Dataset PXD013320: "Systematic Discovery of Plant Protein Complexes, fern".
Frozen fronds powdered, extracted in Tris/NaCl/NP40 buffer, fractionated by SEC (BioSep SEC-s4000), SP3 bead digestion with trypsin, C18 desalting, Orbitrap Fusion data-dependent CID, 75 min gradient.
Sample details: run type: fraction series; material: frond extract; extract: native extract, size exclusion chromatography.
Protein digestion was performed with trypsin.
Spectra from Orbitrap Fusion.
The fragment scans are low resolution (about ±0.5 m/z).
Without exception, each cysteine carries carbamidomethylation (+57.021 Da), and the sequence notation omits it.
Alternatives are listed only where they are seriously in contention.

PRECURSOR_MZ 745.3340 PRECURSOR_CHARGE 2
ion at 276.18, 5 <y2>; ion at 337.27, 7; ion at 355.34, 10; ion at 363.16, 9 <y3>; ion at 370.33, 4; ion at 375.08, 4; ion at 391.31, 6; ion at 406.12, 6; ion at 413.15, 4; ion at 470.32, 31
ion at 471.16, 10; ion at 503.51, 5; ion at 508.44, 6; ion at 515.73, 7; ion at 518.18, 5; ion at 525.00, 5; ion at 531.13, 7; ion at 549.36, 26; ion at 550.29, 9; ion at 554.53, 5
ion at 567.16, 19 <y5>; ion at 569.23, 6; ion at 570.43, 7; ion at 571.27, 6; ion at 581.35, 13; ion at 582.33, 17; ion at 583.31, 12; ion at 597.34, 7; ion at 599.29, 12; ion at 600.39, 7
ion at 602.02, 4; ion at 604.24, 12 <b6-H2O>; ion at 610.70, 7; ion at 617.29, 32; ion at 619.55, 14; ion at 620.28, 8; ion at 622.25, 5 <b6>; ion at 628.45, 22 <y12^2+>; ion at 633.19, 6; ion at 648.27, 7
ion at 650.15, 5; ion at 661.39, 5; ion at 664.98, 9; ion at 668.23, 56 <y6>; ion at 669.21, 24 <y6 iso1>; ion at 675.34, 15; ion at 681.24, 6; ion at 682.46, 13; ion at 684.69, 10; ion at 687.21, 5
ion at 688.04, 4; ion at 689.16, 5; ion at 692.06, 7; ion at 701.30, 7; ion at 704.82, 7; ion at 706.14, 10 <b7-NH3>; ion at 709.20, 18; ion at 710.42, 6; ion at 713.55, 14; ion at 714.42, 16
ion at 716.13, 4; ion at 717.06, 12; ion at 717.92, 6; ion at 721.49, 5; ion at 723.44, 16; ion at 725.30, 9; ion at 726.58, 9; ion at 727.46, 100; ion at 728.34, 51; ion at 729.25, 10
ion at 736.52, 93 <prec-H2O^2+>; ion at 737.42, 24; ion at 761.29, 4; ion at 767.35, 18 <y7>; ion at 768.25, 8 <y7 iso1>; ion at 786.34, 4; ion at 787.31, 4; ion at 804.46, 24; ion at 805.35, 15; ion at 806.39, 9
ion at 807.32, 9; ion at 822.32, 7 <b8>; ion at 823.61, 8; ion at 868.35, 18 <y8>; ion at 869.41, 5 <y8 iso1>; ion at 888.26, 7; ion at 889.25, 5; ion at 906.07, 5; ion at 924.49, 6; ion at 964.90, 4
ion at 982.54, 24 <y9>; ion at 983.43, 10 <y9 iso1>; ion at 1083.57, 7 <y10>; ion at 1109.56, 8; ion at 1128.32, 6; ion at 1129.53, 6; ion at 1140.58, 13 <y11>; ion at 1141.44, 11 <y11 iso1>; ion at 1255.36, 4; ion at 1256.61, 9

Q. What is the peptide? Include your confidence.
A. YADGTNTVTGM[Oxidation]STR, almost certain

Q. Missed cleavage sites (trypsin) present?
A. None.

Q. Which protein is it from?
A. Thylakoid lumenal protein TL20.3, chloroplastic (KP509_20G040100, A0A8T2SHX8), residues 236 to 249.

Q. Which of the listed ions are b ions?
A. b6 and b8.

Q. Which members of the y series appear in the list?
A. y2, y3, y5, y6, y7, y8, y9, y10, y11 and y12.